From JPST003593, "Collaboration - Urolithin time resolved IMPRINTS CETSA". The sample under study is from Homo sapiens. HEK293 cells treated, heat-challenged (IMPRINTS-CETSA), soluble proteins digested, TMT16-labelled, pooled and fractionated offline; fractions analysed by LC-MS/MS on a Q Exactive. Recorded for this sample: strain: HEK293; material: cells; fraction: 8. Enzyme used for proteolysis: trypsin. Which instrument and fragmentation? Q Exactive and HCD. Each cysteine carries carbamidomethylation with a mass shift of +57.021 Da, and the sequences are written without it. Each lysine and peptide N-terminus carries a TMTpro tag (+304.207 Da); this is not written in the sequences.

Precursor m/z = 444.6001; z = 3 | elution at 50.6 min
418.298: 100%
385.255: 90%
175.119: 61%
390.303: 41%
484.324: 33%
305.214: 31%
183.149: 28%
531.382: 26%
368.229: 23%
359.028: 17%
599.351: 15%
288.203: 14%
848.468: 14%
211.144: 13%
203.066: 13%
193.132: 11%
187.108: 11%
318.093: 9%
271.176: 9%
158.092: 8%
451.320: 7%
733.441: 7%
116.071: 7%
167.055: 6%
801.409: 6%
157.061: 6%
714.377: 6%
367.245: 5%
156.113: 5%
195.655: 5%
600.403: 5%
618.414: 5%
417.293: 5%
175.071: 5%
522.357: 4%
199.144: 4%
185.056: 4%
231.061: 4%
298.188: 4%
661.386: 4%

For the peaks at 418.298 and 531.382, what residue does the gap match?
The gap amounts to 113.084; the matching residue is leucine or isoleucine (L/I) at residue mass 113.084.

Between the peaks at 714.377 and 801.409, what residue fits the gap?
Measured gap 87.032 versus residue mass 87.032: a match to serine (S).

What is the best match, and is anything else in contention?
ILSDDVPIR
Chance of being right: 0.99
Runners-up: none close

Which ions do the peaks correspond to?
158.092 is y1-17, 175.071 is internal-SD-28, 175.119 is y1, 183.149 is internal-PI-28, 185.056 is internal-SD-18, 193.132 is y3^2, 203.066 is internal-SD, 211.144 is internal-PI, 231.061 is internal-DD, 271.176 is y2-17, 288.203 is y2, 305.214 is tag ion, 318.093 is internal-SDD, 367.245 is y3-18, 368.229 is y3-17, 385.255 is y3, 390.303 is a1, 418.298 is b1, 484.324 is y4, 531.382 is b2, 599.351 is y5, 600.403 is b3-18, 618.414 is b3, 714.377 is y6, 733.441 is b4, 801.409 is y7, 848.468 is b5

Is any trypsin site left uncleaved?
Missed sites: 0.

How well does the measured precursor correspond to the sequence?
The deviation from the calculated m/z of 444.6000 is +0.3 ppm.